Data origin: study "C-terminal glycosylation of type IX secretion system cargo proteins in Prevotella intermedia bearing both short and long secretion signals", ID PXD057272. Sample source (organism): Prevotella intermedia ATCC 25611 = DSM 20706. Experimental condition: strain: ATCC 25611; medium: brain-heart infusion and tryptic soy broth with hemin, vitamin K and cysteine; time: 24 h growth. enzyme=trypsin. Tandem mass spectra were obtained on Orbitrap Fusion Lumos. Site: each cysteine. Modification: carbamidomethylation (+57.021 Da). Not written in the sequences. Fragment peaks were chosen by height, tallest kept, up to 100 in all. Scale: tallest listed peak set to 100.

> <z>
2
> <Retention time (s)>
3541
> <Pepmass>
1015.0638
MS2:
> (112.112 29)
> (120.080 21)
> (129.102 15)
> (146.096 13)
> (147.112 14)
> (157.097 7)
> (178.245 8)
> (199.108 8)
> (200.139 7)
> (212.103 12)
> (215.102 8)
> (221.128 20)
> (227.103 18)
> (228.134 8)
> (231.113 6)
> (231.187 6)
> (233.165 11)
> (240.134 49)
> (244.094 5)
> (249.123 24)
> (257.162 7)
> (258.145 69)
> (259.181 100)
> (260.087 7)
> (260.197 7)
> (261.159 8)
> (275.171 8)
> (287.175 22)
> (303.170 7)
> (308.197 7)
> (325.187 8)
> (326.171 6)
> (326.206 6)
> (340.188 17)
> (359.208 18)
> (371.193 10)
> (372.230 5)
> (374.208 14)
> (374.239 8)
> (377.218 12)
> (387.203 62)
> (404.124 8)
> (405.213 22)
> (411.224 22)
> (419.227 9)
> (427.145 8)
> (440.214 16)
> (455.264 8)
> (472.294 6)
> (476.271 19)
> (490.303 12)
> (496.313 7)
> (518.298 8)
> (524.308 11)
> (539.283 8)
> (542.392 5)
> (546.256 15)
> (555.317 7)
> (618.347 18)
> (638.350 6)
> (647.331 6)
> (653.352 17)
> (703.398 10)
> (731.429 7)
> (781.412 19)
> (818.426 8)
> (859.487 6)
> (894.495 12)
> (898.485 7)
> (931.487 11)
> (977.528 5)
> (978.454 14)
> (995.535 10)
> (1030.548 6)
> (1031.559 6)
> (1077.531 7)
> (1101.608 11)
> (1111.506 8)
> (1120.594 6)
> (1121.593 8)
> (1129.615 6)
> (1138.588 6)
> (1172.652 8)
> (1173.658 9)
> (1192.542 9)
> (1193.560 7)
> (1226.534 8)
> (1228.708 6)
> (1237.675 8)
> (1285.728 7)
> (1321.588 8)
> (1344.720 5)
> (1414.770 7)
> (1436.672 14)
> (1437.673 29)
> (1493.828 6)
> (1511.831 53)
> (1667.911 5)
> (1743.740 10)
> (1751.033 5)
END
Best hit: GVTFIPELALEQLTE(me)VQK (probable, 90%)
Modifications: methylation on E15; Formula: C93H153N21O29; Theoretical neutral mass: 2028.1143 Da; Error: -0.6 ppm; Explained intensity: 40%; Bond coverage: 14 of 17; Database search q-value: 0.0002; Precursor neutral mass: 2028.113 Da; Stretches of unproven order: G1-V2, L10-E11, T14-E15
Ion assignments: y1 at 147.112, y2 at 275.171, y3 at 374.239, y5 at 618.347, y6 at 731.429, y7 at 859.487, y9 at 1101.608, y10 at 1172.652, y11 at 1285.728, y12 at 1414.770, y13 at 1511.831, b2 at 157.097, b3 at 258.145, b4 at 405.213, b5 at 518.298, y2-H2O at 257.162, y13-H2O at 1493.828, b3-H2O at 240.134, b4-H2O at 387.203, a2 at 129.102, a4 at 377.218, a5 at 490.303, int(IPE) at 340.188, int(LEQ) at 371.193, int(PELA) at 411.224, int(PELAL) at 524.308, int(PELALE) at 653.352, imm F at 120.080, y10 M+1 at 1173.658